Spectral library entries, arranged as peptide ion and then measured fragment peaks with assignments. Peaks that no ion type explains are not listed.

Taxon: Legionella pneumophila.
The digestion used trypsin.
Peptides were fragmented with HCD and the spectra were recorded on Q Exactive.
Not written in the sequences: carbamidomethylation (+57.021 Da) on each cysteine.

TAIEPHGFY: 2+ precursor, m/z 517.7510
136.076 20 Y immonium
145.097 100 a2
173.092 53 b2
182.081 11 y1
523.230 23 y4
620.283 49 y5
731.315 16 y6-H2O
862.409 15 y7
Match probability: 98%

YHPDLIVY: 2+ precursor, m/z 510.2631
110.072 17 H immonium
136.076 59 Y immonium
182.081 100 y1
213.087 8 int. PD
273.134 6 a2
281.149 21 y2
301.129 47 b2
326.171 29 int. PDL
439.255 21 int. PDLI
513.209 8 b4
538.323 6 int. PDLIV
598.298 8 a5
626.293 40 b5
711.382 16 a6
739.377 49 b6
810.452 4 a7
838.445 10 b7
Match probability: 99%

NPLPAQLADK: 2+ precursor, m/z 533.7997
129.103 9 y1-H2O
130.087 4 y1-NH3
147.113 8 y1
183.150 10 int. PL-CO
184.108 4 a2
195.077 10 b2-NH3
211.145 5 int. PL
212.103 19 b2
262.140 4 y2
297.156 14 int. PAQ
307.177 8 b3-H2O
308.161 35 b3-NH3
325.188 24 b3
333.177 4 y3
371.709 15 y7++
410.240 7 int. LPAQ
446.262 7 y4
481.278 6 int. PAQLA
557.294 2 y5-NH3
574.321 4 y5
596.305 10 int. PAQLAD
645.357 7 y6
724.401 3 y7-H2O
742.411 100 y7
855.495 7 y8
Match probability: 99%

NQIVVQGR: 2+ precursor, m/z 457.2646
101.071 2 Q immonium
158.092 2 y1-NH3
175.119 6 y1
215.114 4 a2
225.098 2 b2-H2O
226.082 30 b2-NH3
228.134 3 int. VQ
232.140 7 y2
243.109 58 b2
339.166 7 b3-NH3
343.172 5 y3-NH3
356.193 17 b3
360.199 18 y3
442.242 2 y4-NH3
459.267 46 y4
558.336 100 y5
671.420 90 y6
782.451 4 y7-NH3
Match probability: 99%

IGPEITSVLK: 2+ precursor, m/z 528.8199
127.087 22 int. GP-CO
129.103 25 y1-H2O
130.087 14 y1-NH3
143.118 15 a2
147.113 39 y1
155.082 27 int. GP
171.113 24 b2
187.145 26 int. IT-CO
199.108 23 int. PE-CO
215.140 25 int. IT
227.103 44 int. PE
260.197 18 y2
284.125 25 int. GPE
340.187 11 int. PEI
369.213 11 a4
397.209 12 b4
443.767 100 y8++
446.298 17 y4
472.278 11 y9++
547.346 53 y5
660.431 80 y6
771.463 10 y7-H2O
789.474 67 y7
886.526 32 y8
943.548 86 y9
Match probability: 99%